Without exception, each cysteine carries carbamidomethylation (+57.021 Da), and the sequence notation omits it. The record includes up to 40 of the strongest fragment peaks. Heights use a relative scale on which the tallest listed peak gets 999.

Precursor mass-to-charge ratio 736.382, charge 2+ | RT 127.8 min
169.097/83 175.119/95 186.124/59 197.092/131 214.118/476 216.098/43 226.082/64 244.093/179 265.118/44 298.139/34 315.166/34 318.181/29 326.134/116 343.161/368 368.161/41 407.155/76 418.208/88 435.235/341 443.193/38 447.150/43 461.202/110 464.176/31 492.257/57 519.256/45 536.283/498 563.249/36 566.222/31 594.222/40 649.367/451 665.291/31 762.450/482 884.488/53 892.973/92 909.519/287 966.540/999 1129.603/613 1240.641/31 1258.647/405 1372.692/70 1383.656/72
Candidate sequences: {"VNEYGFLITPYR": 0.99}
Intensity explained: 89%
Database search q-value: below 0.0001
From protein: DNA-directed RNA polymerase subunit beta (rpoB, O67762)
Protein positions: 663-674
Observed mass: 1470.749 Da
Residues whose order the peaks leave open: P10-Y11
Peak annotations: 175.119 is y1, 186.124 is a2, 197.092 is b2-NH3, 214.118 is b2, 216.098 is int(NE-CO), 226.082 is int(NE-H2O), 244.093 is int(NE), 315.166 is a3, 318.181 is int(GFL), 326.134 is b3-NH3, 343.161 is b3, 368.161 is int(YGF), 407.155 is int(NEY), 418.208 is y3-NH3, 435.235 is y3, 464.176 is int(NEYG), 519.256 is y4-NH3, 536.283 is y4, 563.249 is b5, 649.367 is y5, 762.450 is y6, 909.519 is y7, 966.540 is y8, 1129.603 is y9, 1240.641 is y10-H2O, 1258.647 is y10, 1372.692 is y11

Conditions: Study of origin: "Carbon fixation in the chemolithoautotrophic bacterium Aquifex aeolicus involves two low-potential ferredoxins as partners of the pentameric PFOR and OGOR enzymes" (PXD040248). The biological material was derived from Aquifex aeolicus. Experimental condition: strain: VF5; material: cells; medium: SME mineral medium with thiosulfate under H2/CO2; time: late exponential phase; extract: total protein extract (5% SDS), S-Trap digestion. Digestion: trypsin. The fragmentation method was HCD, and the measurements were made on Q Exactive.